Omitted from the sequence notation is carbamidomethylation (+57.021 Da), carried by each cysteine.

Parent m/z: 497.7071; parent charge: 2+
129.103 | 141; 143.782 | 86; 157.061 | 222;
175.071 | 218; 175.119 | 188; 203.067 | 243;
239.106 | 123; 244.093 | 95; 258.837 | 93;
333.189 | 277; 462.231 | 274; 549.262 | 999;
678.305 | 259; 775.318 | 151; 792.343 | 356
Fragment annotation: {"y_1 +R": 175.119, "y_3 +SA": 333.189, "y_4 +E": 462.231, "y_5 +S": 549.262, "y_6 +E": 678.305, "y_7 +N": 792.343, "b_2 +SD": 203.067, "y_7-NH3": 775.318, "a_2": 175.071, "internal-NE": 244.093}
Best candidate: SDNESESAR
P(correct): 99%
Formula: C36H59N13O20
Precursor mass error: -0.3 ppm
Matched intensity: 82%
Backbone bonds with an ion: 6 of 8
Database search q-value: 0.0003
Observed mass: 993.400 Da
Order not shown by the fragments: S1-D2, S7-A8

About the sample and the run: Protein digestion was performed with trypsin. How were the spectra acquired? On Q Exactive, using HCD.